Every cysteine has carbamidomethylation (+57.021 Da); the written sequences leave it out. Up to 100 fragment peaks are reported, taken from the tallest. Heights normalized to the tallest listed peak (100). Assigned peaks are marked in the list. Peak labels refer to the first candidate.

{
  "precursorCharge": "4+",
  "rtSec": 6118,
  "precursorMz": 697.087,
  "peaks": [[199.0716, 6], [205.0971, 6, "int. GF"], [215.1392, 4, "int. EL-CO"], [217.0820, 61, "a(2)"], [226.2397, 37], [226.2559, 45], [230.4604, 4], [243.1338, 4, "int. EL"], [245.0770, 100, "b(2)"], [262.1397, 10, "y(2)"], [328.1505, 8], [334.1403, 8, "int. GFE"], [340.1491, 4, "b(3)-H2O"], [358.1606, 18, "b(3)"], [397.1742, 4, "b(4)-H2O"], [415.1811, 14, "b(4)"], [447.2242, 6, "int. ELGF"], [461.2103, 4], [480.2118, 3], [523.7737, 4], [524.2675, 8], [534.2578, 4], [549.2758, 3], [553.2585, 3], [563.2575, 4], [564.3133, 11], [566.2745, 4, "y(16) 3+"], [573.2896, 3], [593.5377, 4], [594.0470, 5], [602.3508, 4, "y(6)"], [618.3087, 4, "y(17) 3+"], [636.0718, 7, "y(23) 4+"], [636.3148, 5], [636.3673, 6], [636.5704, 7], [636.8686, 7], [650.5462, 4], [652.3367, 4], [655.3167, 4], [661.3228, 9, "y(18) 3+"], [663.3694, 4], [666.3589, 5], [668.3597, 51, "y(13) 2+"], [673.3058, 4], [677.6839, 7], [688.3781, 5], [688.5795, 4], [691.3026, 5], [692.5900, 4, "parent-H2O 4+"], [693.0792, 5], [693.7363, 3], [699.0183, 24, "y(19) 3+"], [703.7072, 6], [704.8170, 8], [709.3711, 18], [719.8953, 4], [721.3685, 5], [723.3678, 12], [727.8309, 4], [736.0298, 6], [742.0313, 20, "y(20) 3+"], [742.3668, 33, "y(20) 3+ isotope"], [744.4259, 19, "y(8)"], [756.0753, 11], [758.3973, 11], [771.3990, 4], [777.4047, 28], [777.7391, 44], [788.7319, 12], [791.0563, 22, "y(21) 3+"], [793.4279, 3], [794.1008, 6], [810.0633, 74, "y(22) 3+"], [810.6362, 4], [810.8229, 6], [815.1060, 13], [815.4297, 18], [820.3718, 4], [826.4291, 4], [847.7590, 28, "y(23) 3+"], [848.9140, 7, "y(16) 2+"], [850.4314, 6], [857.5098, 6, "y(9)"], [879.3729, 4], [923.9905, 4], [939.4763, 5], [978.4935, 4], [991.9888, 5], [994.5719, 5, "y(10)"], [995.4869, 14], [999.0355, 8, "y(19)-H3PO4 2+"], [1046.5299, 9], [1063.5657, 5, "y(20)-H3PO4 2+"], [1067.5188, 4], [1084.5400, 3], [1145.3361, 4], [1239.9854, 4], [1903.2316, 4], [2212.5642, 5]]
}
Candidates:
- DELGFEIERPPS[+79.9663]PPM[+15.9949]HLAAGLGIDK, firm, 99%
Calculated monoisotopic mass: 2784.3194 Da | Share of listed intensity explained: 51% | Backbone bonds with an ion: 14 of 24 | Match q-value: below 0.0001

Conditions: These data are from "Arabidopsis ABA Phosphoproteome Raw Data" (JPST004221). Sample: Arabidopsis thaliana. Conditions of this sample: strain: Col-0; genotype: wild type; material: shoot; treatment: abscisic acid (ABA); dose: 50 µM; time: 90 min; extract: phosphopeptide enrichment (HAMMOC). Enzyme used for proteolysis: trypsin. Mass spectrometer: Q Exactive. Fragmentation method: HCD.